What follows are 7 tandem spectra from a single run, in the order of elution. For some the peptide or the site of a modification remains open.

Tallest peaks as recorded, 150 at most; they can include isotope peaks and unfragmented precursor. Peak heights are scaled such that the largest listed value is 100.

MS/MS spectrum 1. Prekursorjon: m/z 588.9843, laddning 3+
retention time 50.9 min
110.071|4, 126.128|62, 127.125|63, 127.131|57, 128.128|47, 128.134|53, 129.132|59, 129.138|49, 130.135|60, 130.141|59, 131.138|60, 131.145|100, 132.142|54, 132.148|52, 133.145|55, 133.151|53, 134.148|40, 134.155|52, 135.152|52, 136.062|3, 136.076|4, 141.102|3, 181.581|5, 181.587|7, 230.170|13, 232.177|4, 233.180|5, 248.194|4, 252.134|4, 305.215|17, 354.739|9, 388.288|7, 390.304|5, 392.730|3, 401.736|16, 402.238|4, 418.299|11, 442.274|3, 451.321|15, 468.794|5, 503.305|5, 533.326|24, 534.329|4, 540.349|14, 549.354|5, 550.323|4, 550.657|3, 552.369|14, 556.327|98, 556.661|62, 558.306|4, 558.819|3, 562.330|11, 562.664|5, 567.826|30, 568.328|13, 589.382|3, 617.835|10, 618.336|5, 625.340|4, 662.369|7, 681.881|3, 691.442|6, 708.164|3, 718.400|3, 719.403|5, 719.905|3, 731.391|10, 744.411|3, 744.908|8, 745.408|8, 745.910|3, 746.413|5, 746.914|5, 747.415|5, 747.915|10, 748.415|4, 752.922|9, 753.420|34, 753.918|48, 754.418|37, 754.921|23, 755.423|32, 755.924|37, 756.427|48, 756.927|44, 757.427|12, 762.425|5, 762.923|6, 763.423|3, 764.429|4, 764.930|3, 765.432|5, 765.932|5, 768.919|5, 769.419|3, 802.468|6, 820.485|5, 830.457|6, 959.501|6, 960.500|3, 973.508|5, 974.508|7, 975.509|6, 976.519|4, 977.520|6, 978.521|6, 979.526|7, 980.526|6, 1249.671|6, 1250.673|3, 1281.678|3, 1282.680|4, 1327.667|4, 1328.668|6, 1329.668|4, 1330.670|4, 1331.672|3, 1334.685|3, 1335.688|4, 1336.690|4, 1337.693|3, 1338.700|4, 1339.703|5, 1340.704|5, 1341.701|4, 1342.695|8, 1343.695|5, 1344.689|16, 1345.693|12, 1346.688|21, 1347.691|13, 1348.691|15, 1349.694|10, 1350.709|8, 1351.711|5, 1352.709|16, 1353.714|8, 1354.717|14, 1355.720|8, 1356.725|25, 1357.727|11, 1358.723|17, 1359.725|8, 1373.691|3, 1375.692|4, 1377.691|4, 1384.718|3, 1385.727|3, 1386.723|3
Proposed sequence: [TMTpro]-LDES[Phospho]VERTK[TMTpro] [0.99]
Modifications: a TMTpro tag on the N-terminus, phosphorylation on S4 and a TMTpro tag on K9; Monoisotopic mass: 1763.9316 Da; Bonds covered: 7 of 8; Order not fixed by the main ion series: V5-E6
Fragment ions: 126.13 is tag reporter, 127.13 is tag reporter, 127.13 is tag reporter, 128.13 is tag reporter, 128.13 is tag reporter, 129.13 is tag reporter, 129.14 is tag reporter, 130.14 is tag reporter, 130.14 is tag reporter, 131.14 is tag reporter, 131.15 is tag reporter, 132.14 is tag reporter, 132.15 is tag reporter, 133.15 is tag reporter, 133.15 is tag reporter, 134.15 is tag reporter, 134.16 is tag reporter, 135.15 is tag reporter, 305.22 is intact tag, 354.74 is y3 2+, 390.30 is a1, 418.30 is b1, 451.32 is y1, 468.79 is y5 2+, 503.31 is y6-H3PO4 2+, 533.33 is b2, 534.33 is b2 13C, 552.37 is y2, 556.33 is precursor-H3PO4 3+, 556.66 is precursor-H3PO4 3+ 13C, 558.31 is b7-H3PO4 2+, 567.83 is y7-H3PO4 2+, 568.33 is y7-H3PO4 2+ 13C, 625.34 is y8-H3PO4 2+, 662.37 is b3, 691.44 is y3-NH3, 731.39 is b4-H3PO4, 820.49 is y4-NH3, 830.46 is b5-H3PO4, 959.50 is b6-H3PO4, 960.50 is b6-H3PO4 13C, 1249.67 is y8-H3PO4, 1250.67 is y8-H3PO4 13C

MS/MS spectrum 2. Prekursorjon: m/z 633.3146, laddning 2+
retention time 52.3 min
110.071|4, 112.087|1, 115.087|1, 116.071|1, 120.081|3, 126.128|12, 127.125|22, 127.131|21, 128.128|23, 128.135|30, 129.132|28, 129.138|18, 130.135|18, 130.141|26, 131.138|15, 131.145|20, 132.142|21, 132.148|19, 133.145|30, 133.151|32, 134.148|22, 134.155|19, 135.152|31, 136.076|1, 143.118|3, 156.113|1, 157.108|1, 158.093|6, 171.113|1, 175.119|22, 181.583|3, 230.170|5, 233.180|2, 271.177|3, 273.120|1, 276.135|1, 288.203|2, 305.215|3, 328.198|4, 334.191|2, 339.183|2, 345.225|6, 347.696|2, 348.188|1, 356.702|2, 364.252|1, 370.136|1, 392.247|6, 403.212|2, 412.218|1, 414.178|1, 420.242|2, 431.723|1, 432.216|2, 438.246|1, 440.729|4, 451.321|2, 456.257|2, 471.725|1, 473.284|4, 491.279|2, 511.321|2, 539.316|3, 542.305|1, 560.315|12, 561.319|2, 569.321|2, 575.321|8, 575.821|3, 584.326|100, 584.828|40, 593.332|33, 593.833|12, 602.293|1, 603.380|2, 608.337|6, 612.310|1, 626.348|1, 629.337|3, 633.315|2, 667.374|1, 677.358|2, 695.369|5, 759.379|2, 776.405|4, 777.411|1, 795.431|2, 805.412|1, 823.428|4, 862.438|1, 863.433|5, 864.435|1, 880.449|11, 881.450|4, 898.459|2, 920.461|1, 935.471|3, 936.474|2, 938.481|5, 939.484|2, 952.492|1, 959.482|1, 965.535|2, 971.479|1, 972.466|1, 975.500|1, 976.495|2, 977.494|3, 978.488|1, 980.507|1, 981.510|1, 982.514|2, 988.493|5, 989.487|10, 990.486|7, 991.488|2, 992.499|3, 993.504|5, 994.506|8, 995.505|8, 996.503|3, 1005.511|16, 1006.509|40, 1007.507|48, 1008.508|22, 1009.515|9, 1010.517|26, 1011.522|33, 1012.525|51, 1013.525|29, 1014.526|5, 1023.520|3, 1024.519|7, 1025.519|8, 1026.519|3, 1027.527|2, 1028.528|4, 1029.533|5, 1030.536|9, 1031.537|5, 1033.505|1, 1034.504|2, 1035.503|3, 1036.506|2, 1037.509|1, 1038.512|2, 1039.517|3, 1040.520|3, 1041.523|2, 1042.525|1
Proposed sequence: [TMTpro]-SFS[Phospho]SQGIR [0.70]; [TMTpro]-SFSS[Phospho]QGIR [0.25]
Fragment ions under the best match: 112.09 is R-NH3 immonium, 120.08 is F immonium, 126.13 is tag reporter, 127.13 is tag reporter, 127.13 is tag reporter, 128.13 is tag reporter, 128.14 is tag reporter, 129.13 is tag reporter, 129.14 is tag reporter, 130.14 is tag reporter, 130.14 is tag reporter, 131.14 is tag reporter, 131.15 is tag reporter, 132.14 is tag reporter, 132.15 is tag reporter, 133.15 is tag reporter, 133.15 is tag reporter, 134.15 is tag reporter, 134.16 is tag reporter, 135.15 is tag reporter, 157.11 is y1-H2O, 158.09 is y1-NH3, 175.12 is y1, 271.18 is y2-NH3, 273.12 is SQG internal, 288.20 is y2, 305.22 is intact tag, 328.20 is y3-NH3, 345.23 is y3, 364.25 is a1, 392.25 is b1, 456.26 is y4-NH3, 473.28 is y4, 511.32 is a2, 539.32 is b2, 542.31 is y5-H2O, 560.32 is y5, 561.32 is y5 13C, 584.33 is precursor-H3PO4 2+, 584.83 is precursor-H3PO4 2+ 13C, 608.34 is b3-H3PO4, 629.34 is y6-H3PO4, 633.32 is precursor 2+, 695.37 is b4-H3PO4, 776.41 is y7-H3PO4, 777.41 is y7-H3PO4 13C, 823.43 is b5-H3PO4, 880.45 is b6-H3PO4, 881.45 is b6-H3PO4 13C

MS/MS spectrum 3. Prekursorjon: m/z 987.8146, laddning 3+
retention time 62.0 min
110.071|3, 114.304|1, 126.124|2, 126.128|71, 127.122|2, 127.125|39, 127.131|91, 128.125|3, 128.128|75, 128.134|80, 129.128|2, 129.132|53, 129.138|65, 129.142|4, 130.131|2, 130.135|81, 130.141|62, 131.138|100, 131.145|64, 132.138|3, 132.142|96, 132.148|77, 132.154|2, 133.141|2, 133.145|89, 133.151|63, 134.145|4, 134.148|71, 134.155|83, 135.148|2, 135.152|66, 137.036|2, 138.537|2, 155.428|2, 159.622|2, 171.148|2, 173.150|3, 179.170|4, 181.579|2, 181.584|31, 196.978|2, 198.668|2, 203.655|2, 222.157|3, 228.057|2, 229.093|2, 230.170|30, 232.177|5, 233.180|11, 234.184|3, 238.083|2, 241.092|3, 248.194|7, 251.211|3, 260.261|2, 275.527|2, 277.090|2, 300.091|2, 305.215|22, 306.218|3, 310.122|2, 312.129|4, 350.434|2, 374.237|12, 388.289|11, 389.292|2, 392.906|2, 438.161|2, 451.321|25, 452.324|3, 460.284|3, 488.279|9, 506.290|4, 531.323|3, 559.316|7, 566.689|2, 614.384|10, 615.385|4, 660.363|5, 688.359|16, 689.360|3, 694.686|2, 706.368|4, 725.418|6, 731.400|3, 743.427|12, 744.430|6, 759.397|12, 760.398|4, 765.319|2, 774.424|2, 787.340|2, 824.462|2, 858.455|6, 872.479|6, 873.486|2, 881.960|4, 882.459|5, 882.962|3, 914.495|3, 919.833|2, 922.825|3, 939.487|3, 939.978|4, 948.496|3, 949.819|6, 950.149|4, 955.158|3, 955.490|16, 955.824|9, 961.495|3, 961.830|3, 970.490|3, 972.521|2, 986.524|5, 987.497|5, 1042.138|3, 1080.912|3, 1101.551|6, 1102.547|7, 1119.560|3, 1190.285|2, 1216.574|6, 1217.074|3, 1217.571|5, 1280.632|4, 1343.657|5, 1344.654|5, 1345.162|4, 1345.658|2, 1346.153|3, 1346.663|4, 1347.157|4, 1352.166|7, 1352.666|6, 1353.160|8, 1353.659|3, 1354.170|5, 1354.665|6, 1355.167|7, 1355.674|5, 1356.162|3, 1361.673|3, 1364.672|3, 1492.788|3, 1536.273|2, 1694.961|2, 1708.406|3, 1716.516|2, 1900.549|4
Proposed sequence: [TMTpro]-S[Phospho]NAEALNDNK[TMTpro]NDEDEYK[TMTpro] [0.99]
Modifications: a TMTpro tag on the N-terminus, phosphorylation on S1, a TMTpro tag on K10 and a TMTpro tag on K17; Monoisotopic mass: 2960.4222 Da; Bonds covered: 6 of 16; Order not fixed by the main ion series: S1-D8, N9-K10, N11-E13
Fragment ions: 126.12 is tag reporter, 126.13 is tag reporter, 127.12 is tag reporter, 127.13 is tag reporter, 127.13 is tag reporter, 128.13 is tag reporter, 128.13 is tag reporter, 128.13 is tag reporter, 129.13 is tag reporter, 129.13 is tag reporter, 129.14 is tag reporter, 129.14 is tag reporter, 130.13 is tag reporter, 130.14 is tag reporter, 130.14 is tag reporter, 131.14 is tag reporter, 131.15 is tag reporter, 132.14 is tag reporter, 132.14 is tag reporter, 132.15 is tag reporter, 132.15 is tag reporter, 133.14 is tag reporter, 133.15 is tag reporter, 133.15 is tag reporter, 134.15 is tag reporter, 134.15 is tag reporter, 134.16 is tag reporter, 135.15 is tag reporter, 135.15 is tag reporter, 305.22 is intact tag, 306.22 is intact tag 13C, 451.32 is y1, 452.32 is y1 13C, 488.28 is b2-H3PO4, 559.32 is b3-H3PO4, 614.38 is y2, 615.39 is y2 13C, 688.36 is b4-H3PO4, 689.36 is b4-H3PO4 13C, 725.42 is y3-H2O, 743.43 is y3, 744.43 is y3 13C, 759.40 is b5-H3PO4, 760.40 is b5-H3PO4 13C, 858.46 is y4, 872.48 is b6-H3PO4, 873.49 is b6-H3PO4 13C, 881.96 is y9 2+, 882.46 is y9 2+ 13C, 882.96 is y9 2+ 13C2, 955.16 is precursor-H3PO4 3+, 1101.55 is b8-H3PO4, 1102.55 is b8-H3PO4 13C, 1216.57 is y7, 1217.57 is y7 13C

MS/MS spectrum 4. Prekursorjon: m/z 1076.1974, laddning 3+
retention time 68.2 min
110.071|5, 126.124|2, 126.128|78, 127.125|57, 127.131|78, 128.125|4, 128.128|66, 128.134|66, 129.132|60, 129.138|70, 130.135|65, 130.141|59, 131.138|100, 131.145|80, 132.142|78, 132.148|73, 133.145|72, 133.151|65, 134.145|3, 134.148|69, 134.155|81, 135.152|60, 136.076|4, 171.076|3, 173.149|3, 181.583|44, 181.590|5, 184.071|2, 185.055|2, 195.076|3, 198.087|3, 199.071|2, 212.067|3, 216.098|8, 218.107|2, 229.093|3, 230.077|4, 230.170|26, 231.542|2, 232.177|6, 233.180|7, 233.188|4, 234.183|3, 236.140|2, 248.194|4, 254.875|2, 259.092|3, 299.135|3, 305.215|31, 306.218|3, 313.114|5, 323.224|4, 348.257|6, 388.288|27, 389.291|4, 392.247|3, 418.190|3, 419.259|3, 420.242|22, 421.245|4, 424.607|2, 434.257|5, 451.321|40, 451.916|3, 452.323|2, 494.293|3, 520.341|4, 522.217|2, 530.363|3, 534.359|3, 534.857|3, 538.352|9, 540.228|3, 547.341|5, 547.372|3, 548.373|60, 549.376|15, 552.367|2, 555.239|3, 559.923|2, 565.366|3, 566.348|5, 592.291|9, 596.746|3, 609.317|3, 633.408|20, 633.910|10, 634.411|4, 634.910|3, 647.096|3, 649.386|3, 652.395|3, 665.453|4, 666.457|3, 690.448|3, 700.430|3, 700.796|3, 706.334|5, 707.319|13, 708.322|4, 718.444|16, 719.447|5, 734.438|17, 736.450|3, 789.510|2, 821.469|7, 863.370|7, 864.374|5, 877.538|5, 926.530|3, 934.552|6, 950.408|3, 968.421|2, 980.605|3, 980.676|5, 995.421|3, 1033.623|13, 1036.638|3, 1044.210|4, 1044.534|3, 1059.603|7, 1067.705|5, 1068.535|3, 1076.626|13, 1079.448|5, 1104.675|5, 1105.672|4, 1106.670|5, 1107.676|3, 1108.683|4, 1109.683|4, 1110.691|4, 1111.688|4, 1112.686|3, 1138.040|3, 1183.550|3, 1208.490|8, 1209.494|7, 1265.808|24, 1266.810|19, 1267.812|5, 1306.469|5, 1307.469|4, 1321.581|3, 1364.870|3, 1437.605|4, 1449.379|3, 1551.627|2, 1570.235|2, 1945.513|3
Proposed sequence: [TMTpro]-DGNDS[Phospho]SSEELDNTNVPTSK[TMTpro]PK[TMTpro] [0.35]; [TMTpro]-DGNDSS[Phospho]SEELDNTNVPTSK[TMTpro]PK[TMTpro] [0.25]; [TMTpro]-DGNDSSS[Phospho]EELDNTNVPTSK[TMTpro]PK[TMTpro] [0.15]; [TMTpro]-DGNDSSSEELDNT[Phospho]NVPTSK[TMTpro]PK[TMTpro] [0.10]
Fragment ions under the best match: 126.12 is tag reporter, 126.13 is tag reporter, 127.13 is tag reporter, 127.13 is tag reporter, 128.13 is tag reporter, 128.13 is tag reporter, 128.13 is tag reporter, 129.13 is tag reporter, 129.14 is tag reporter, 130.14 is tag reporter, 130.14 is tag reporter, 131.14 is tag reporter, 131.15 is tag reporter, 132.14 is tag reporter, 132.15 is tag reporter, 133.15 is tag reporter, 133.15 is tag reporter, 134.15 is tag reporter, 134.15 is tag reporter, 134.16 is tag reporter, 135.15 is tag reporter, 305.22 is intact tag, 306.22 is intact tag 13C, 392.25 is a1, 420.24 is b1, 421.25 is b1 13C, 451.32 is y1, 452.32 is y1 13C, 530.36 is y2-H2O, 534.36 is y4 2+, 534.86 is y4 2+ 13C, 548.37 is y2, 549.38 is y2 13C, 633.41 is y6 2+, 633.91 is y6 2+ 13C, 634.41 is y6 2+ 13C2, 634.91 is y6 2+ 13C3, 706.33 is b4, 718.44 is PTSK[TMTpro] internal, 719.45 is PTSK[TMTpro] internal 13C, 980.68 is y3, 1067.71 is y4, 1265.81 is y6, 1266.81 is y6 13C, 1267.81 is y6 13C2, 1364.87 is y7

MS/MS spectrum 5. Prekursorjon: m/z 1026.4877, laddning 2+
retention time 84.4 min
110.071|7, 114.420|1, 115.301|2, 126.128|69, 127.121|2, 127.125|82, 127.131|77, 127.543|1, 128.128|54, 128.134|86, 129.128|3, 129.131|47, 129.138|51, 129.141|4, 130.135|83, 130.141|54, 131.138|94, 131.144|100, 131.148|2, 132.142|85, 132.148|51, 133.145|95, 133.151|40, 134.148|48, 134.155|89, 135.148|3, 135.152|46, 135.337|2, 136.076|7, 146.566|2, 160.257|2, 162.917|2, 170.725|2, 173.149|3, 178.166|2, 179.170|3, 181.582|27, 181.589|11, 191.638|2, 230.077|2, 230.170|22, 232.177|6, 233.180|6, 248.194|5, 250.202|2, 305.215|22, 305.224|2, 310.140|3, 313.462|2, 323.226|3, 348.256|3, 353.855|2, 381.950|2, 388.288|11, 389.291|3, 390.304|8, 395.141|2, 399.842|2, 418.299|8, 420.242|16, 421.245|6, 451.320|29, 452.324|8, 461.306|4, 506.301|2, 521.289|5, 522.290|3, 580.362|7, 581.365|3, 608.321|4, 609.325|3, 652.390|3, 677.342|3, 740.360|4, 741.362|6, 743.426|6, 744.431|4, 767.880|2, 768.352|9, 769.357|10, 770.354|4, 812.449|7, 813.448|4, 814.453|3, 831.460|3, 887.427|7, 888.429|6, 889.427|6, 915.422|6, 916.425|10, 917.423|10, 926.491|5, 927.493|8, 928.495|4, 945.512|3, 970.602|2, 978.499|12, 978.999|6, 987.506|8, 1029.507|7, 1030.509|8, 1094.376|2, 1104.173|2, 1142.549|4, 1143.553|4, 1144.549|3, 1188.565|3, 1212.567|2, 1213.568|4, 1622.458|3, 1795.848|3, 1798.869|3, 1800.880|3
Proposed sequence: [TMTpro]-DTSC[Carbamidomethyl]FINS[Phospho]YEK[TMTpro] [0.99]
Modifications: a TMTpro tag on the N-terminus, carbamidomethylation on C4, phosphorylation on S8 and a TMTpro tag on K11; Monoisotopic mass: 2050.9568 Da; Bonds covered: 9 of 10; Order not fixed by the main ion series: I6-N7
Fragment ions: 126.13 is tag reporter, 127.12 is tag reporter, 127.13 is tag reporter, 127.13 is tag reporter, 128.13 is tag reporter, 128.13 is tag reporter, 129.13 is tag reporter, 129.13 is tag reporter, 129.14 is tag reporter, 129.14 is tag reporter, 130.14 is tag reporter, 130.14 is tag reporter, 131.14 is tag reporter, 131.14 is tag reporter, 131.15 is tag reporter, 132.14 is tag reporter, 132.15 is tag reporter, 133.15 is tag reporter, 133.15 is tag reporter, 134.15 is tag reporter, 134.16 is tag reporter, 135.15 is tag reporter, 135.15 is tag reporter, 136.08 is Y immonium, 305.22 is intact tag, 395.14 is SC[Carbamidomethyl]F internal, 420.24 is b1, 421.25 is b1 13C, 451.32 is y1, 452.32 is y1 13C, 521.29 is b2, 522.29 is b2 13C, 580.36 is y2, 581.37 is y2 13C, 608.32 is b3, 609.33 is b3 13C, 740.36 is a4, 743.43 is y3, 744.43 is y3 13C, 767.88 is y10-H3PO4 2+, 768.35 is b4, 812.45 is y4-H3PO4, 813.45 is y4-H3PO4 13C, 814.45 is y4-H3PO4 13C2, 887.43 is a5, 888.43 is a5 13C, 889.43 is a5 13C2, 915.42 is b5, 926.49 is y5-H3PO4, 1142.55 is b7, 1143.55 is b7 13C, 1144.55 is b7 13C2

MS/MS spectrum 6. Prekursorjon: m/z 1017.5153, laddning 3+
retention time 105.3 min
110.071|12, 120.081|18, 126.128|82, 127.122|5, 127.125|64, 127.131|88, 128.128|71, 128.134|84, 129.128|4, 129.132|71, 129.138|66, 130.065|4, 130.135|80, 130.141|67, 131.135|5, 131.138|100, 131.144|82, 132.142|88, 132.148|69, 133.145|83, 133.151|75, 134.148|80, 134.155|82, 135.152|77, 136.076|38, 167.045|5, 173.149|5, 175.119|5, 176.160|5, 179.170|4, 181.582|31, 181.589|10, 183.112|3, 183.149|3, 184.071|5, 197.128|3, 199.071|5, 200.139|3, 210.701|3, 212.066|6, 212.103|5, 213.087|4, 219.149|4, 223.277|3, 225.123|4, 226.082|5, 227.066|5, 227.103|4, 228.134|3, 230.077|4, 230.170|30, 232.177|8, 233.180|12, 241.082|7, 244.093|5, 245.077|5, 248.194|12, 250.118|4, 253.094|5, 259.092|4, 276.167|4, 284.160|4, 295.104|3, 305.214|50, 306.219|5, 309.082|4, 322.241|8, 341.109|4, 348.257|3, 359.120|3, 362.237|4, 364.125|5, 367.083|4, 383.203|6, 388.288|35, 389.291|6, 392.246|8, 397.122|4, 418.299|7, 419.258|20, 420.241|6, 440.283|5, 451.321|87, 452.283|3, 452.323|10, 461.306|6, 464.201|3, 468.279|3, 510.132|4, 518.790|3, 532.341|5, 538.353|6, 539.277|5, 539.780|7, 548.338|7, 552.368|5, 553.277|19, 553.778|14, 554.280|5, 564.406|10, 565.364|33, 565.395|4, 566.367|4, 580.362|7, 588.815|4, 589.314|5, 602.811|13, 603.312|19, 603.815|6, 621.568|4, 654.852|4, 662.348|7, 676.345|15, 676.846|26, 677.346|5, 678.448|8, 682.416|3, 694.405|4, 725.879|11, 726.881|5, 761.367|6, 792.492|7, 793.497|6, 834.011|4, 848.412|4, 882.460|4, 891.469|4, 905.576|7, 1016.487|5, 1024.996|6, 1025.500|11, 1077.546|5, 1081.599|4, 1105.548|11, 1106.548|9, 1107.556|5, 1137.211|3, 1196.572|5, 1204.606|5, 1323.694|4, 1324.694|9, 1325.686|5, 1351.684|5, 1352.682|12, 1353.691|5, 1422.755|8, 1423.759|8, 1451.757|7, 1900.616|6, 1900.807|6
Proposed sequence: [TMTpro]-RQEEEEVFVIS[Phospho]ENGDLNLNK[TMTpro] [0.90]
Modifications: a TMTpro tag on the N-terminus, phosphorylation on S11 and a TMTpro tag on K20; Monoisotopic mass: 3049.5255 Da; Bonds covered: 9 of 19; Order not fixed by the main ion series: R1-E6, I10-D15
Fragment ions: 120.08 is F immonium, 126.13 is tag reporter, 127.12 is tag reporter, 127.13 is tag reporter, 127.13 is tag reporter, 128.13 is tag reporter, 128.13 is tag reporter, 129.13 is tag reporter, 129.13 is tag reporter, 129.14 is tag reporter, 130.14 is tag reporter, 130.14 is tag reporter, 131.14 is tag reporter, 131.14 is tag reporter, 131.14 is tag reporter, 132.14 is tag reporter, 132.15 is tag reporter, 133.15 is tag reporter, 133.15 is tag reporter, 134.15 is tag reporter, 134.16 is tag reporter, 135.15 is tag reporter, 305.21 is intact tag, 306.22 is intact tag 13C, 451.32 is y1, 452.32 is y1 13C, 548.34 is y2-NH3, 553.28 is b6 2+, 553.78 is b6 2+ 13C, 554.28 is b6 2+ 13C2, 565.36 is y2, 566.37 is y2 13C, 602.81 is b7 2+, 676.35 is b8 2+, 678.45 is y3, 725.88 is b9 2+, 792.49 is y4, 793.50 is y4 13C, 905.58 is y5, 1077.55 is a6, 1105.55 is b6, 1106.55 is b6 13C, 1107.56 is b6 13C2, 1204.61 is b7, 1323.69 is a8, 1351.68 is b8

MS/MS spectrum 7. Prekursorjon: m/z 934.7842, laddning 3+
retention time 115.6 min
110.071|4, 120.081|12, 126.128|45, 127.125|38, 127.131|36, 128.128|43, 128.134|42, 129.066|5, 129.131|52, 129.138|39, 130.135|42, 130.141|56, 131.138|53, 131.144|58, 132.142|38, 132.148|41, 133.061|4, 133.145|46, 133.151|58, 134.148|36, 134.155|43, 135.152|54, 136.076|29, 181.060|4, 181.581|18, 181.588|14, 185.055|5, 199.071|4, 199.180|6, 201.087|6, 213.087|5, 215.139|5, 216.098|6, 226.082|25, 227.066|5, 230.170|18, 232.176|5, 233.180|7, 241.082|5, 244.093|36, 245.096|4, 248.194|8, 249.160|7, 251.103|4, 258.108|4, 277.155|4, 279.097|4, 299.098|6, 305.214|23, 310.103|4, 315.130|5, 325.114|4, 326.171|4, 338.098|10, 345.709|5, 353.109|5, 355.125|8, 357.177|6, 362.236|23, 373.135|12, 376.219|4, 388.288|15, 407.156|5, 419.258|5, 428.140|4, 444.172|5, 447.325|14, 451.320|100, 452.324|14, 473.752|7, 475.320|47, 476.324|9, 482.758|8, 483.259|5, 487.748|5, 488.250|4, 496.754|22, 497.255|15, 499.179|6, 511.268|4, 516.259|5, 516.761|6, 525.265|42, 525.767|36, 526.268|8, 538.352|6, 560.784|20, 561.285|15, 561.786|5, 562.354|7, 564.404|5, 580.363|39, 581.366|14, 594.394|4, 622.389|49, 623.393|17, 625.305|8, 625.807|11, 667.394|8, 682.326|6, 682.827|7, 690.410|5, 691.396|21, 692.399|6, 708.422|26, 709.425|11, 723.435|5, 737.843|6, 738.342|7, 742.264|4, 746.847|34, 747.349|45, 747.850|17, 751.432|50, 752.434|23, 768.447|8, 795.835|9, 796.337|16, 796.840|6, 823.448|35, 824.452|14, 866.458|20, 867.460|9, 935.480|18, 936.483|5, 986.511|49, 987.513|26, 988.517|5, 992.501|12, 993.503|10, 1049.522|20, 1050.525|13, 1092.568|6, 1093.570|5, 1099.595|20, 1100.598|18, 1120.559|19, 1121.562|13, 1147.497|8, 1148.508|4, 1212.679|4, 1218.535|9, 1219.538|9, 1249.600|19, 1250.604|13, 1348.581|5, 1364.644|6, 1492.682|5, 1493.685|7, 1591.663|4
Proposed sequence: [TMTpro]-GIFEDS[Phospho]GGAENEIIYDQEK[TMTpro] [0.99]
Modifications: a TMTpro tag on the N-terminus, phosphorylation on S6 and a TMTpro tag on K19; Monoisotopic mass: 2801.3294 Da; Bonds covered: 14 of 18; Order not fixed by the main ion series: S6-G8, E10-E12
Fragment ions: 120.08 is F immonium, 126.13 is tag reporter, 127.13 is tag reporter, 127.13 is tag reporter, 128.13 is tag reporter, 128.13 is tag reporter, 129.07 is GA internal, 129.13 is tag reporter, 129.14 is tag reporter, 130.14 is tag reporter, 130.14 is tag reporter, 131.14 is tag reporter, 131.14 is tag reporter, 132.14 is tag reporter, 132.15 is tag reporter, 133.15 is tag reporter, 133.15 is tag reporter, 134.15 is tag reporter, 134.16 is tag reporter, 135.15 is tag reporter, 136.08 is Y immonium, 201.09 is AE internal, 216.10 is EN-CO internal, 226.08 is EN-H2O internal, 244.09 is EN internal, 245.10 is EN internal 13C, 249.16 is IY-CO internal, 251.10 is YD-CO internal, 258.11 is QE internal, 277.16 is IY internal, 279.10 is YD internal, 305.21 is intact tag, 315.13 is AEN internal, 345.71 is y3-H2O 2+, 355.13 is ENE-H2O internal, 357.18 is NEI internal, 362.24 is b1, 373.14 is ENE internal, 407.16 is YDQ internal, 444.17 is AENE internal, 447.33 is a2, 451.32 is y1, 452.32 is y1 13C, 475.32 is b2, 476.32 is b2 13C, 562.35 is y2-H2O, 580.36 is y2, 581.37 is y2 13C, 594.39 is a3, 622.39 is b3, 623.39 is b3 13C, 690.41 is y3-H2O, 691.40 is y3-NH3, 692.40 is y3-NH3 13C, 708.42 is y3, 709.43 is y3 13C, 723.44 is a4, 751.43 is b4, 752.43 is b4 13C, 823.45 is y4, 824.45 is y4 13C, 866.46 is b5, 867.46 is b5 13C, 986.51 is y5, 987.51 is y5 13C, 988.52 is y5 13C2, 992.50 is b7-H3PO4, 993.50 is b7-H3PO4 13C, 1049.52 is b8-H3PO4, 1050.53 is b8-H3PO4 13C, 1099.60 is y6, 1100.60 is y6 13C, 1120.56 is b9-H3PO4, 1121.56 is b9-H3PO4 13C, 1147.50 is b8, 1148.51 is b8 13C, 1212.68 is y7, 1218.54 is b9, 1219.54 is b9 13C, 1249.60 is b10-H3PO4, 1250.60 is b10-H3PO4 13C, 1492.68 is b12-H3PO4, 1493.69 is b12-H3PO4 13C

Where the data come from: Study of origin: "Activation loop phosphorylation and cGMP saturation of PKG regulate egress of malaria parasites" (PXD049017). Species of origin: Plasmodium falciparum 3D7. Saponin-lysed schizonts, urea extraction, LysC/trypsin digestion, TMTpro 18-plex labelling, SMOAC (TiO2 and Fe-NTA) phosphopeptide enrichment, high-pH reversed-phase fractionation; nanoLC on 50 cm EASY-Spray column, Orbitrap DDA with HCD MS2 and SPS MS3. Enzymatic digestion was performed using trypsin. MS2 spectra: HCD, acquired on Orbitrap Eclipse.